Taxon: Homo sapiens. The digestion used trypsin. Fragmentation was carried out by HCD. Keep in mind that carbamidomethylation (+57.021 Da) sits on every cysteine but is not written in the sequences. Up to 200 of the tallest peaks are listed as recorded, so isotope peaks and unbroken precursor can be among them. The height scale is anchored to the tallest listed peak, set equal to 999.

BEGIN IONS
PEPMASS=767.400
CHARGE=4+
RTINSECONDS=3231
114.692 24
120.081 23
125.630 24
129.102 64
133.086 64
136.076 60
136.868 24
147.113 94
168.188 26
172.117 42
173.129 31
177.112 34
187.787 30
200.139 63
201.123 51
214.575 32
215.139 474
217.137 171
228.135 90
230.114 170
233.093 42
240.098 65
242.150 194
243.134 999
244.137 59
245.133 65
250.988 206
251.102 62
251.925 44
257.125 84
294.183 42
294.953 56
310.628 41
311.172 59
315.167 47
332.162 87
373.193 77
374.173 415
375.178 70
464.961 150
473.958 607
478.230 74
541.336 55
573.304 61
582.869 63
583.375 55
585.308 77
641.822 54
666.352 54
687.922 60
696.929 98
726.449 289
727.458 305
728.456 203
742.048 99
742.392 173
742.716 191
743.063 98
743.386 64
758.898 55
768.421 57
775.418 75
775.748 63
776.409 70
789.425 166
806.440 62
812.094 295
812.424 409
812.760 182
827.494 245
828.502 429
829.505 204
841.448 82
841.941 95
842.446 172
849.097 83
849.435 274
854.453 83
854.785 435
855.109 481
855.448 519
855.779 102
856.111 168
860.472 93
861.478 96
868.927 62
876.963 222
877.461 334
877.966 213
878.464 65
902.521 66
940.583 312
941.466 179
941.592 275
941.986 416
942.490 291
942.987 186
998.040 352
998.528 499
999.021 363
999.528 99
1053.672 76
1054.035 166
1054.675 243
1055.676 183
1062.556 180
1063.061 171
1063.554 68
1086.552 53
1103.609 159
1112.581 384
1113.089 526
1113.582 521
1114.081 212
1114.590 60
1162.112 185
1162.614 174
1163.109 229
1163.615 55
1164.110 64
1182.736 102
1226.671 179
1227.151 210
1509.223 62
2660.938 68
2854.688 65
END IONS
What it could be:
1) LEMLQQVTQLEAAEHLQ[Deamidated]SRPPQMLFK 0.90
Modifications: deamidation on Q17
Intensity explained: 31%
Cleavages seen: 13 of 25
Source protein: Testis-specific protein TEX28 (TEX28, O15482)
Residues: 305-330
Taxon: Homo sapiens
Neutral mass: 3065.571 Da
Labelled peaks: 120.081 -> immonium F, 129.102 -> y1-H2O, 147.113 -> y1, 215.139 -> a2, 243.134 -> b2, 244.137 -> b2 13C, 294.183 -> y2, 373.193 -> int MLQ, 374.173 -> b3, 375.178 -> b3 13C, 585.308 -> y15³⁺, 742.392 -> y19³⁺, 775.418 -> y20³⁺, 775.748 -> y20³⁺ 13C, 841.941 -> y14²⁺, 842.446 -> b7, 860.472 -> y7, 861.478 -> y7 13C, 877.461 -> y15²⁺, 877.966 -> y15²⁺ 13C, 878.464 -> y15²⁺ 13C2, 941.986 -> y16²⁺, 942.490 -> y16²⁺ 13C, 942.987 -> y16²⁺ 13C2, 998.528 -> y17²⁺, 999.021 -> y17²⁺ 13C, 999.528 -> y17²⁺ 13C2, 1054.035 -> y18-NH3²⁺, 1062.556 -> y18²⁺, 1063.061 -> y18²⁺ 13C, 1063.554 -> y18²⁺ 13C2, 1103.609 -> y9